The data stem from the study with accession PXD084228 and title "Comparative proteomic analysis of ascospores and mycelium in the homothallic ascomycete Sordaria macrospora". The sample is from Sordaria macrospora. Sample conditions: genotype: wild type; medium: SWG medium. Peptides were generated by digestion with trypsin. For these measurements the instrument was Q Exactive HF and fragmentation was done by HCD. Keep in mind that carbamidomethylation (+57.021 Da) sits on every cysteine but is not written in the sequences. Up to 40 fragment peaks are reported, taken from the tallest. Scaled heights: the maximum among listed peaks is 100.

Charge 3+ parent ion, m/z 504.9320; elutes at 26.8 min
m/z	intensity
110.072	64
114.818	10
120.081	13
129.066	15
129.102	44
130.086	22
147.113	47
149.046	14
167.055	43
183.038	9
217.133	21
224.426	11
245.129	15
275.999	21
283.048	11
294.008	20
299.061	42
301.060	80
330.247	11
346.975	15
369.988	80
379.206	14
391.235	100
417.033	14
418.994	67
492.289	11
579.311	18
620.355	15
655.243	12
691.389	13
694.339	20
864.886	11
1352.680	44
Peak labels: 147.113 = y1 +K, 391.235 = y3 +PF, 492.289 = y4 +T, 579.311 = y5 +S, 694.339 = y6 +D, 129.066 = b2 +AG, 620.355 = b7, 691.389 = b8 +A, 129.102 = y1-H2O, 130.086 = y1-NH3, 245.129 = b6-H2O(2+), 379.206 = int(GALH), 110.072 = immonium H, 120.081 = immonium F
Shortlist:
1. AGALHGLAQDSTPFK	confident
Modified residues: none
Calculated monoisotopic mass: 1511.7732 Da
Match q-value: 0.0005
Protein: DNA-directed RNA polymerase subunit beta (SMACR_04919, A0A8S8ZQE4)
Neutral mass: 1511.774 Da